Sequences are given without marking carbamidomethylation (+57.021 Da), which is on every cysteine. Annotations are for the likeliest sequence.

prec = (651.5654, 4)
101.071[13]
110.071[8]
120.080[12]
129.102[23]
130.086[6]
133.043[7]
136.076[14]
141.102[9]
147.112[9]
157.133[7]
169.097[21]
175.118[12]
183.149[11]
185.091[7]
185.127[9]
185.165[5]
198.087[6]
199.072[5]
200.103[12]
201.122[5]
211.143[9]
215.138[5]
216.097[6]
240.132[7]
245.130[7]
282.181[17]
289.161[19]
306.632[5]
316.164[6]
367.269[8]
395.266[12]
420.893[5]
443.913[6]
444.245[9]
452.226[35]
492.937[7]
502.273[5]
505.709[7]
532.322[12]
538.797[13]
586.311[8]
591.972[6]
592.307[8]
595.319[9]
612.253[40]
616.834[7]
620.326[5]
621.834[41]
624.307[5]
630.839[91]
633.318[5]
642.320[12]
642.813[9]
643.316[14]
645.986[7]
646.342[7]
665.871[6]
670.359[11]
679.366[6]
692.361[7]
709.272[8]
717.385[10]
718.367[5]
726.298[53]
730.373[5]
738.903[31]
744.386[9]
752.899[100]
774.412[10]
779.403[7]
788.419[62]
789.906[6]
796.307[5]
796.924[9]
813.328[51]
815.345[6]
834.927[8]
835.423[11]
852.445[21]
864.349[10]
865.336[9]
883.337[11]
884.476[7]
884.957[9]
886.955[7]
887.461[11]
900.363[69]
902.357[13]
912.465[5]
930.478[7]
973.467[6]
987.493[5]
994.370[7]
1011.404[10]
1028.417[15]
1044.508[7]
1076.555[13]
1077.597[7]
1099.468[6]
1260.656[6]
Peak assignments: 175.118 -> y1 +R, 289.161 -> y2 +N, 452.226 -> y3 +Y, 612.253 -> y4 +C, 306.632 -> y4(2+), 726.298 -> y5 +N, 813.328 -> y6 +S, 900.363 -> y7 +S, 1028.417 -> y8 +Q, 1099.468 -> y9 +A, 169.097 -> b2 +AP, 282.181 -> b3 +L, 395.266 -> b4 +L, 532.322 -> b5 +H, 538.797 -> b10(2+), 1260.656 -> b12 +PS, 630.839 -> b12(2+), 420.893 -> b12(3+), 679.366 -> b13(2+) +P, 752.899 -> b14(2+) +F, 502.273 -> b14(3+), 788.419 -> b15(2+) +A, 852.445 -> b16(2+) +Q, 709.272 -> y5-NH3, 796.307 -> y6-NH3, 883.337 -> y7-NH3, 1011.404 -> y8-NH3, 505.709 -> y8-H2O(2+), 621.834 -> b12-H2O(2+), 670.359 -> b13-H2O(2+), 744.386 -> b14-NH3(2+), 779.403 -> b15-H2O(2+), 886.955 -> b17-H2O(2+), 887.461 -> b17-NH3(2+), 930.478 -> b18-H2O(2+), 987.493 -> b19-H2O(2+), 141.102 -> a2, 367.269 -> a4, 183.149 -> int(PL-CO), 185.091 -> int(PS), 198.087 -> int(QS-H2O), 200.103 -> int(AQ), 211.143 -> int(PL), 216.097 -> int(QS), 245.130 -> int(PF), 316.164 -> int(PFA), 101.071 -> imm(Q), 110.071 -> imm(H), 120.080 -> imm(F), 133.043 -> imm(C(cam)), 136.076 -> imm(Y)
Rank 1: APLLHSVSRDPSPFAQSSNCYNR [99%]
Modifications: only the fixed ones
Elemental formula: C111H171N35O36S
Theoretical neutral mass: 2602.2347 Da
Matched intensity: 70%
Backbone bonds with an ion: 16 of 22
Observed mass: 2602.232 Da

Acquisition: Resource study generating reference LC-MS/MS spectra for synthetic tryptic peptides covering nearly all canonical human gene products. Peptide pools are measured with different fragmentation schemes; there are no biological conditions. Sample details: run type: standard. Precursors were fragmented using HCD. The peptides are synthetic standards.